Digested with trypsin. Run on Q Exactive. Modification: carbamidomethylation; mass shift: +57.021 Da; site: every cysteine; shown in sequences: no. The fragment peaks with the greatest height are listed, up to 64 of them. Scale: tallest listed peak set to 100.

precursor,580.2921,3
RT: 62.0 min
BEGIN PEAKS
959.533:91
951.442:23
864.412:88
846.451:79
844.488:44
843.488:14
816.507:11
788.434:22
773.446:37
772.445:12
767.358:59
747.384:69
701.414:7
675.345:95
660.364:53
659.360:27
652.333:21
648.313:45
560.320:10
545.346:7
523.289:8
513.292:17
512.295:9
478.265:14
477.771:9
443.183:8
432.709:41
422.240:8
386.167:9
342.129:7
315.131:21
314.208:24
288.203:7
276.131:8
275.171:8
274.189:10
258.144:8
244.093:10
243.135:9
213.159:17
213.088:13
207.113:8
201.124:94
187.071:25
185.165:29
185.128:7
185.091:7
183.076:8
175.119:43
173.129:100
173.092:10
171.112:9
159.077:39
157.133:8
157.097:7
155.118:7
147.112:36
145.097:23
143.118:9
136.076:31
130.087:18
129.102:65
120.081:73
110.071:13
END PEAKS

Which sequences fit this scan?
1. KNAFVDISPDETFQK, probability 99%

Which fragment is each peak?
imm F 120.081; y1-H2O 129.102; y1-NH3 130.087; y1 147.112; y2-NH3 258.144; y2 275.171; int PDE 342.129; y3 422.240; y7^2 432.709; y4 523.289; b5 560.320; y5 652.333; b6 675.345; y6 767.358; b7 788.434; y7 864.412; y8 951.442

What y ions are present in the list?
y1, y2, y3, y4, y5, y6, y7 and y8.